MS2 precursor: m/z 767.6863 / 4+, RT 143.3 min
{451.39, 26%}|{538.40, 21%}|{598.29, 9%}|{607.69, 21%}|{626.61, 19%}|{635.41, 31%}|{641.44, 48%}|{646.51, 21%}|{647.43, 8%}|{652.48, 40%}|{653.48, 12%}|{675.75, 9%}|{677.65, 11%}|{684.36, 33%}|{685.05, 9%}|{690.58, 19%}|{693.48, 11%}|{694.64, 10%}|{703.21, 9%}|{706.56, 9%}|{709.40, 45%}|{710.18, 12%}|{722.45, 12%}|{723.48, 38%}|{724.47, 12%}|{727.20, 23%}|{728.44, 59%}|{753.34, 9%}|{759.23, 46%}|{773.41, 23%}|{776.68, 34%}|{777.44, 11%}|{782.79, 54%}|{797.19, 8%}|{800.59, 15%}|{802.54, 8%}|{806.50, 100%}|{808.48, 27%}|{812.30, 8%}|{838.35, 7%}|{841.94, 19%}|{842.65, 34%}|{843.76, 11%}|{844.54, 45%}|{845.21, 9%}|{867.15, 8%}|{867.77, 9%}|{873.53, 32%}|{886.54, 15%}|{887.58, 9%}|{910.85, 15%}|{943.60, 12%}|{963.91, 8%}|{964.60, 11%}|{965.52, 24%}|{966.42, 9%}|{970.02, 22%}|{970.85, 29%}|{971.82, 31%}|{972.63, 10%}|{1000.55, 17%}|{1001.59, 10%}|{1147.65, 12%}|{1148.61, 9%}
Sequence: [+304.2071]-LIDAFK[+304.2071]GVVMHTFGGYANSK[+304.2071] (0.99)
Modifications: a TMTpro tag on the N-terminus, a TMTpro tag on K6 and a TMTpro tag on K20
Monoisotopic mass: 3066.7146 Da
Mass error: +0.5 ppm
Matched intensity: 61%
Bonds covered: 14 of 19
From protein: WD repeat-containing protein 82 (WDR82, Q6UXN9)
Position in protein: 220-239
Observed mass: 3066.716 Da
Residues the ladder does not order: L1-D3, A4-G7
Ion assignments: 451.39 y1 | 538.40 y2 | 641.44 b12 3+ | 646.51 b3 | 647.43 b3 iso1 | 652.48 y3 | 653.48 y3 iso1 | 677.65 b7 2+ | 693.48 y10 2+ | 709.40 b14 3+ | 723.48 y4 | 724.47 y4 iso1 | 727.20 b8 2+ | 728.44 b15 3+ | 759.23 y11 2+ | 776.68 b9 2+ | 782.79 b16 3+ | 806.50 b17 3+ | 808.48 y12 2+ or y17 3+ | 844.54 b18 3+ | 873.53 b19 3+ | 886.54 y5 | 887.58 y5 iso1 | 910.85 b11 2+ | 943.60 y6 | 1000.55 y7 | 1001.59 y7 iso1 | 1147.65 y8 | 1148.61 y8 iso1

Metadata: The material is from Homo sapiens. The sample: strain: HEK293T; material: cultured cells; extract: AHA-labelled newly synthesized proteins, streptavidin enrichment. The proteins had been digested by trypsin. The fragmentation method was CID, and the measurements were made on Orbitrap Fusion Lumos. Fragment masses are of low resolution, good to about 0.5 m/z.